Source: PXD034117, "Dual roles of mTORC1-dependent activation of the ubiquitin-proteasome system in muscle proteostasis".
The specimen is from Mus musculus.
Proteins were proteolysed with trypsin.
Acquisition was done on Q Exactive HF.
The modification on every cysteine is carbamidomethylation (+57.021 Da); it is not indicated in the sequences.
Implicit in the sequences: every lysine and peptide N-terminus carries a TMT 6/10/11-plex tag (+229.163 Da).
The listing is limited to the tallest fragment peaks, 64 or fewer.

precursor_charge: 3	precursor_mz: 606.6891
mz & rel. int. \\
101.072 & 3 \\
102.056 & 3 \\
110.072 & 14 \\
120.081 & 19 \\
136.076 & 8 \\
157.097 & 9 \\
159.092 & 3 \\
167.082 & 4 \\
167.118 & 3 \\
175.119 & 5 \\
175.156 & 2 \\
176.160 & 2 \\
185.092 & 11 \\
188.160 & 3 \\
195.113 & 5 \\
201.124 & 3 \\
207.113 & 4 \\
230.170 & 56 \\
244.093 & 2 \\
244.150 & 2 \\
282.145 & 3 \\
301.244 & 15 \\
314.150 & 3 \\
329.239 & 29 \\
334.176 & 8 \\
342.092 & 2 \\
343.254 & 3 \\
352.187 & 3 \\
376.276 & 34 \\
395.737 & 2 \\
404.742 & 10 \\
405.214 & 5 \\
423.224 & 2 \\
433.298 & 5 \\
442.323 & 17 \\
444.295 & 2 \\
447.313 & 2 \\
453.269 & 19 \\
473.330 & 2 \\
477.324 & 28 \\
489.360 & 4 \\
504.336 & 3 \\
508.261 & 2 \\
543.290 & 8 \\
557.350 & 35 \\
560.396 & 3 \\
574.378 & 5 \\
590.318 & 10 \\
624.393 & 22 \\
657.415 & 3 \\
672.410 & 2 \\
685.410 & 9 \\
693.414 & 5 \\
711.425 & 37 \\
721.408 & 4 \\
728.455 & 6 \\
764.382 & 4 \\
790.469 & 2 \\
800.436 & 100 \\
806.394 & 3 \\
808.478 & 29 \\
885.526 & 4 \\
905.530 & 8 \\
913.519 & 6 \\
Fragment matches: y1 376.276, y2 477.324, y3 624.393, y4 711.425, y5 808.478, y5++ 404.742, y6 905.530, y6++ 453.269, b1 329.239, b2 442.323, b3 557.350, b4 685.410, b5 800.436, b6 913.519, y4-H2O 693.414, y5-H2O 790.469, y5-H2O++ 395.737, a1 301.244, a4 657.415, a6 885.526, internal PS-CO 157.097, internal PS-H2O 167.082, internal PP-CO 167.118, internal PS 185.092, internal PP 195.113, internal DQ 244.093, internal PPS 282.145, internal DIPP 423.224, Q immonium 101.072, F immonium 120.081, whole tag 230.170
Leading candidate: VLDQDIPPSFTK - very strong
PTMs: only the fixed ones
Monoisotopic mass: 1817.0340 Da
Precursor mass error: +6.3 ppm
From protein: Titin (Ttn, A2ASS6)
Protein positions: 6118-6129
Measured neutral mass: 1817.045 Da
Residues the ladder does not order: none